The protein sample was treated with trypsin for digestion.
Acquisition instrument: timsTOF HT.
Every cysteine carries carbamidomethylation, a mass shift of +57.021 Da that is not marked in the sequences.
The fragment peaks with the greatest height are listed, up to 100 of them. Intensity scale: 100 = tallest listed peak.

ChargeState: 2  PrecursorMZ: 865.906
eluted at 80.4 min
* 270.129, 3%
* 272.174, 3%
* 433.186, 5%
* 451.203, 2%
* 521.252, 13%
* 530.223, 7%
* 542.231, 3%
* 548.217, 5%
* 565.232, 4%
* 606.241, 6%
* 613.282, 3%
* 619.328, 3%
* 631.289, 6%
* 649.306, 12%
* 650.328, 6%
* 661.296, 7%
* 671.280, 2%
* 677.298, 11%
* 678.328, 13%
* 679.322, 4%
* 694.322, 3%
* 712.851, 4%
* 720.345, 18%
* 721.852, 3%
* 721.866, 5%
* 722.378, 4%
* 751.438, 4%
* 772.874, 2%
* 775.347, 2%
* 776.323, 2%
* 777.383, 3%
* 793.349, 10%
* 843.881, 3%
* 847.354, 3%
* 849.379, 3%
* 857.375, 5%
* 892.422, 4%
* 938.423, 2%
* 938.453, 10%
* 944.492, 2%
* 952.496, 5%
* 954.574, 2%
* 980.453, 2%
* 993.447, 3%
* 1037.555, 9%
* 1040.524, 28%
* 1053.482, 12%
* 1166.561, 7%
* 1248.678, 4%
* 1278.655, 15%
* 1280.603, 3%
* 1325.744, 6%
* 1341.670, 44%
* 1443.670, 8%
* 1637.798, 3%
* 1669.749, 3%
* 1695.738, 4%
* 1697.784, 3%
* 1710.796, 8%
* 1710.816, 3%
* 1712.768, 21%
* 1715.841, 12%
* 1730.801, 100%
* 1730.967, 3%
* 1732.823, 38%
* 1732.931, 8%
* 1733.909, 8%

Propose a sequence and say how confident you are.
WTYNLDAFAQSMQR, confident

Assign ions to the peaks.
- 433.19: b3-H2O+
- 451.20: b3+
- 521.25: y4+
- 548.22: b4-NH3+
- 565.23: b4+
- 631.29: y5-H2O+
- 649.31: y5+
- 650.33: a5+
- 661.30: b5-NH3+
- 678.33: b5+
- 720.35: y6+
- 772.87: y13++
- 775.35: b6-H2O+
- 776.32: b6-NH3+
- 793.35: b6+
- 847.35: b7-NH3+
- 857.38: precursor-NH3++
- 938.45: y8+
- 993.45: b8-H2O+
- 1053.48: y9+
- 1166.56: y10+
- 1280.60: y11+
- 1443.67: y12+
- 1730.80: precursor+

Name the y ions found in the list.
y4, y5, y6, y8, y9, y10, y11, y12 and y13.